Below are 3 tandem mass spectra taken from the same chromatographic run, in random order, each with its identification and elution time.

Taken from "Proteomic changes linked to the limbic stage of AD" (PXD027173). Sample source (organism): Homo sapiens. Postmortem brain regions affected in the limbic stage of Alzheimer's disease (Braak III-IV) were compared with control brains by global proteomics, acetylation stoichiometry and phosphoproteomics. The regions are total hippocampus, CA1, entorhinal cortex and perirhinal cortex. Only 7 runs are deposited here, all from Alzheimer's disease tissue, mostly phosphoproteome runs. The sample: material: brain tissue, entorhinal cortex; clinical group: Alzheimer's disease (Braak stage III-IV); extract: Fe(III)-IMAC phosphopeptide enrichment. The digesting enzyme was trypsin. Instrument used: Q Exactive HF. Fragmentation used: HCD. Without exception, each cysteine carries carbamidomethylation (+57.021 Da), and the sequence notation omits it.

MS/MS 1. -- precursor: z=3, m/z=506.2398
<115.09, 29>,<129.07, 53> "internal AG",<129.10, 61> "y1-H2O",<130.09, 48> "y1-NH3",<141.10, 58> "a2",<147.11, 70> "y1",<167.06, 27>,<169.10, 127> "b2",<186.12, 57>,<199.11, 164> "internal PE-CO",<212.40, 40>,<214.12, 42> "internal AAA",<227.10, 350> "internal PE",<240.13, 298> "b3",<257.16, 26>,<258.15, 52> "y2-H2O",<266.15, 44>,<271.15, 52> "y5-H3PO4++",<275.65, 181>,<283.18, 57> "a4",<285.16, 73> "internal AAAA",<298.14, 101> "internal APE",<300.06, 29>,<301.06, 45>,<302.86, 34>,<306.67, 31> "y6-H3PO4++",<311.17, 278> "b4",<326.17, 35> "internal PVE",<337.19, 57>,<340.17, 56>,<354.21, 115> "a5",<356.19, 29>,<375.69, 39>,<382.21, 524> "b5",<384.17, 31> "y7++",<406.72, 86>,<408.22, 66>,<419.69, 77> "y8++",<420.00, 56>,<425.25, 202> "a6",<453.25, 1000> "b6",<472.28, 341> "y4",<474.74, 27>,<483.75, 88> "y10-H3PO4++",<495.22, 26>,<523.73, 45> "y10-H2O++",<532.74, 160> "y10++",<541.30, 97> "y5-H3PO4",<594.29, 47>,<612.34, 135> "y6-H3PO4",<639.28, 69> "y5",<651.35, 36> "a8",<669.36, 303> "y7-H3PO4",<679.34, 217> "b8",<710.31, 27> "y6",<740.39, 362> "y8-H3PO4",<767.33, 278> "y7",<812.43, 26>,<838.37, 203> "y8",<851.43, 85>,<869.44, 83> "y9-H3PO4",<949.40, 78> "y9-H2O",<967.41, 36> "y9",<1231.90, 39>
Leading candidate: PAAAAAPEAGAS(ph)PVEK, probability 0.99
RT: 56.8 min

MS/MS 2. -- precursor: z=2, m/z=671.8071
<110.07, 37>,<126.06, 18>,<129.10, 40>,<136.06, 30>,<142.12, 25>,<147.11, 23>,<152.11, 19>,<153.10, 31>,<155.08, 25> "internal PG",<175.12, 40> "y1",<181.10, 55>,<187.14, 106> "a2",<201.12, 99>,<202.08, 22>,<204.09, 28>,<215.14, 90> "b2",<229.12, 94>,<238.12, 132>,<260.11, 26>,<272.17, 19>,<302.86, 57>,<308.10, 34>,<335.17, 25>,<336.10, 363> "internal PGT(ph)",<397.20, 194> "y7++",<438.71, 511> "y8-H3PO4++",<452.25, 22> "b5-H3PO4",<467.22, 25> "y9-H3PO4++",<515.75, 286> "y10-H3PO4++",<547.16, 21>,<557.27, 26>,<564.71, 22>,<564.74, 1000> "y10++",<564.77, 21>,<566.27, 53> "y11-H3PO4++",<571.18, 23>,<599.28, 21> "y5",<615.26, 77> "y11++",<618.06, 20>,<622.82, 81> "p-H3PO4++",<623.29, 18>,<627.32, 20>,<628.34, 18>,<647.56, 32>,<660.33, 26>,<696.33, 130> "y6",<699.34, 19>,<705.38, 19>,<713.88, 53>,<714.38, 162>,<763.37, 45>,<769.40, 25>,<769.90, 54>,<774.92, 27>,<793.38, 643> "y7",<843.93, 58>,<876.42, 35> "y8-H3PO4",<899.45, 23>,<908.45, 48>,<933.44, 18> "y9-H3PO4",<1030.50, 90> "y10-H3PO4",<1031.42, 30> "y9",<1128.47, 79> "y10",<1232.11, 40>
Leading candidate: ITPGT(ph)PPSYSSR, probability 0.99
RT: 58.7 min

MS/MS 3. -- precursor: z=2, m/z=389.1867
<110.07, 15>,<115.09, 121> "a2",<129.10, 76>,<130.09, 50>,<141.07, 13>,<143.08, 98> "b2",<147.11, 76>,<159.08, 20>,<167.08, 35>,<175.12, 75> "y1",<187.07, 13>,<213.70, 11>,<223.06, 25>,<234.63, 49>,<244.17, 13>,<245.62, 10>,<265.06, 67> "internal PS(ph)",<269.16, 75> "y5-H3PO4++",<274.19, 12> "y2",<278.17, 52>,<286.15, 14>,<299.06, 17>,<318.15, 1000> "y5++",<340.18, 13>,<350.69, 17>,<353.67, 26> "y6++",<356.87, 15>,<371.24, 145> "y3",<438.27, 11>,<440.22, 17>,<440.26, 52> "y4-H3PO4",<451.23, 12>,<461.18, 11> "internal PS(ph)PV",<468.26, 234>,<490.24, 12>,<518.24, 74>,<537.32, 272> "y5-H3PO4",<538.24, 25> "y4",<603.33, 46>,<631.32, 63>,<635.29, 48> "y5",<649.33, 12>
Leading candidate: AAPS(ph)PVR, probability 0.99
RT: 21.2 min